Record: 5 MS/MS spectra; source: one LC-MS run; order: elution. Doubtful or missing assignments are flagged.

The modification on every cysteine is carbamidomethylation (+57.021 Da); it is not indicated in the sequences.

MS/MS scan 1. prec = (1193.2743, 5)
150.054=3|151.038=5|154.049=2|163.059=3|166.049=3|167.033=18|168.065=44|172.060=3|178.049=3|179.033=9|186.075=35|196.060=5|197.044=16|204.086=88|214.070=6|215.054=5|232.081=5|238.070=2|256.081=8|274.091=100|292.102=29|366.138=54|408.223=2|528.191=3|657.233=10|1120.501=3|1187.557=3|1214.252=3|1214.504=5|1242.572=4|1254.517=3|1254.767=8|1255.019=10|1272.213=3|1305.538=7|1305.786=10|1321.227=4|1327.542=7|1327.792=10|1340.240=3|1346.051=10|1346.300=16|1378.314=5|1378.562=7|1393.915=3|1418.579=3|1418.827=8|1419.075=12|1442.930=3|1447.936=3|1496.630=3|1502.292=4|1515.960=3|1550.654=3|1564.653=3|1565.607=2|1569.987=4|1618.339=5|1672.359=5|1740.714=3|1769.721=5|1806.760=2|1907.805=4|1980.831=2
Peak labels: none made
Proposed peptide: unknown

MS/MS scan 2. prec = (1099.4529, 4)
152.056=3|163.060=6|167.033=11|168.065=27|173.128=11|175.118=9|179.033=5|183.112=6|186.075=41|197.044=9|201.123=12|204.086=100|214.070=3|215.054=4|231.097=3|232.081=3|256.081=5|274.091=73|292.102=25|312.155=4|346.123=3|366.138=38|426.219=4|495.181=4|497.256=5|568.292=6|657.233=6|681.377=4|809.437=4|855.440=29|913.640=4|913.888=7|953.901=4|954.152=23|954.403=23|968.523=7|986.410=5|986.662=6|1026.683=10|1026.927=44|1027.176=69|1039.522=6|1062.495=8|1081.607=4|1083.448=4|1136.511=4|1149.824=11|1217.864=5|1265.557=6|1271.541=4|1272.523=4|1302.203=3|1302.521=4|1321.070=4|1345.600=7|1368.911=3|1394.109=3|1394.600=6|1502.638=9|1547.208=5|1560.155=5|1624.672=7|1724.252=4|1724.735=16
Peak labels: none made
Proposed peptide: unknown

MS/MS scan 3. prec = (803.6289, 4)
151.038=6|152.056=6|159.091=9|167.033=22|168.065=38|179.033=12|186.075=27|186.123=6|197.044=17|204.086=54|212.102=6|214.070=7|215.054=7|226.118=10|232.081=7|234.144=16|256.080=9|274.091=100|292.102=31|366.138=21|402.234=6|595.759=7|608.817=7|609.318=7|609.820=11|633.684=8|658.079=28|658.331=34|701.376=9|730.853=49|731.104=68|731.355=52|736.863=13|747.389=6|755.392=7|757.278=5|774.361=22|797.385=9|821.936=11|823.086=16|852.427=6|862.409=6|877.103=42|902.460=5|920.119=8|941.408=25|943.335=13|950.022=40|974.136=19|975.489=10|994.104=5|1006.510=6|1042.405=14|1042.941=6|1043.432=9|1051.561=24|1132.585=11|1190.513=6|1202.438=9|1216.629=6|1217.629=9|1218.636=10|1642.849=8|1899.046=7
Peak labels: none made
Proposed peptide: no peptide assigned

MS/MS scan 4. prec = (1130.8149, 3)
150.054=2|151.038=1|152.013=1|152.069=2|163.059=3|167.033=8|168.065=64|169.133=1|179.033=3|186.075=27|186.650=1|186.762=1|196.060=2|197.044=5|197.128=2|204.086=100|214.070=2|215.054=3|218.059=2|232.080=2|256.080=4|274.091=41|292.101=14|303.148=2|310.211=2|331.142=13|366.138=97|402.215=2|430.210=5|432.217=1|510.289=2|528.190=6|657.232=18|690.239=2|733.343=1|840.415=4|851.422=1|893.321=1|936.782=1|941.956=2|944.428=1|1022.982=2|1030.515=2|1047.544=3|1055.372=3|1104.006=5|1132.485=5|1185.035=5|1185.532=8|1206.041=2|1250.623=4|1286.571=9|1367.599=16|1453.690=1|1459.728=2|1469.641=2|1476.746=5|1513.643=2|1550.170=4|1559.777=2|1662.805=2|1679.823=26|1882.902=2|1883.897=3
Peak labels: 168.065 = oxonium HexNAc-2H2O, 169.133 = internal-VP-CO, 186.075 = oxonium HexNAc-H2O, 197.128 = internal-VP, 204.086 = oxonium HexNAc, 218.059 = b2, 274.091 = oxonium NeuAc-H2O, 292.101 = oxonium NeuAc, 303.148 = a3, 310.211 = internal-LVP, 331.142 = b3, 366.138 = oxonium HexHexNAc, 402.215 = a4, 430.210 = b4, 510.289 = internal-PVLAE, 528.190 = oxonium Hex2HexNAc, 657.232 = oxonium HexHexNAcNeuAc, 840.415 = Y1^2, 851.422 = y7, 941.956 = Y2^2, 1022.982 = Y3^2, 1030.515 = y9-NH3, 1047.544 = y9, 1104.006 = Y4^2, 1185.035 = Y5^2, 1185.532 = Y5^2 isotope, 1476.746 = Y0, 1679.823 = Y1, 1882.902 = Y2, 1883.897 = Y2 isotope
Proposed peptide: CGLVPVLAENYN(HexNAc4Hex5NeuAc1)K
Confidence in the match: 0.90

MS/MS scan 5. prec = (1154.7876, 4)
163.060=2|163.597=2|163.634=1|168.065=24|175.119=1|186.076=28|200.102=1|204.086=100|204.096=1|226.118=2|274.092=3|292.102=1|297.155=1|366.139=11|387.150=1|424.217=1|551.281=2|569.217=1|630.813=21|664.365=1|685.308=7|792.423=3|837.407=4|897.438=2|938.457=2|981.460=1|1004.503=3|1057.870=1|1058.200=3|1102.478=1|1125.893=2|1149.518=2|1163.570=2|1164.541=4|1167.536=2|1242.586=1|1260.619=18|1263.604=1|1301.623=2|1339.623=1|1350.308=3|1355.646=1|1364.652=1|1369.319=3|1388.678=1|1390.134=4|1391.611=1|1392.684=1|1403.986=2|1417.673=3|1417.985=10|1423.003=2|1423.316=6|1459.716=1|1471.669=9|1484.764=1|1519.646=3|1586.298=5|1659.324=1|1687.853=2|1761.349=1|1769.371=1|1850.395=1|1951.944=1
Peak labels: 168.065 = oxonium HexNAc-2H2O, 186.076 = oxonium HexNAc-H2O, 204.086 = oxonium HexNAc, 366.139 = oxonium HexHexNAc, 387.150 = internal-EEQ, 551.281 = y4, 664.365 = y5, 792.423 = y7, 1004.503 = y9, 1057.870 = Y1^3, 1058.200 = Y1^3 isotope, 1164.541 = y10, 1263.604 = y11, 1364.652 = y12, 1459.716 = y13-H2O, 1484.764 = Y0^2, 1586.298 = Y1^2, 1659.324 = Y1+Fuc^2, 1687.853 = Y2^2
Proposed peptide: FLKPYTLEEQKNLTVCPDGALFEQK carrying about 1648 Da of N-glycan of unsettled composition
Confidence in the match: 0.90

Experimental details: Enzymatic digestion was performed using trypsin. The technique used to fragment the peptides was HCD.